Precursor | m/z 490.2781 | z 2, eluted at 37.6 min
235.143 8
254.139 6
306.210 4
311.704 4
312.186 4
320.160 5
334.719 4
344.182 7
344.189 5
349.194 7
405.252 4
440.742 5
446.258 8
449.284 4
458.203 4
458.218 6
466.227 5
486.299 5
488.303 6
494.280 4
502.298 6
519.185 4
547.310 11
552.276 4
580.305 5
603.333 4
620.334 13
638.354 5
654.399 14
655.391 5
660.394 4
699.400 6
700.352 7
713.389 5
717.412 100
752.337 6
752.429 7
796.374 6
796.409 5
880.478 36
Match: VYGLTLEGK (confidence 99%)
Modifications: none
Calculated mass: 978.5386 Da
Share of listed intensity explained: 53%
Bonds covered: 5 of 8
Order not shown by the fragments: L6-K9
Ions assigned:
235.143 8 a2
254.139 6 ?
306.210 4 ?
311.704 4 ?
312.186 4 ?
320.160 5 b3
334.719 4 ?
344.182 7 internal-TLE
344.189 5 ?
349.194 7 ?
405.252 4 ?
440.742 5 y8^2+
446.258 8 y4
449.284 4 ?
458.203 4 ?
458.218 6 ?
466.227 5 ?
486.299 5 ?
488.303 6 ?
494.280 4 ?
502.298 6 ?
519.185 4 ?
547.310 11 y5
552.276 4 ?
580.305 5 ?
603.333 4 ?
620.334 13 ?
638.354 5 ?
654.399 14 ?
655.391 5 ?
660.394 4 y6
699.400 6 y7-H2O
700.352 7 ?
713.389 5 ?
717.412 100 y7
752.337 6 ?
752.429 7 ?
796.374 6 ?
796.409 5 ?
880.478 36 y8

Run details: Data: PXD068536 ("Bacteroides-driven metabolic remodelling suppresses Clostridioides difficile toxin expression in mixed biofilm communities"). Derived from Phocaeicola dorei CL02T00C15. Biofilms in SAB+ medium under anaerobic conditions; tryptic digestion; label-free nanoLC (C18 PepSep) coupled to timsTOF Pro in DDA-PASEF mode. The sample: strain: CL02T00C15; medium: SAB+ broth. Cleavage enzyme: trypsin. Source instrument: timsTOF Pro.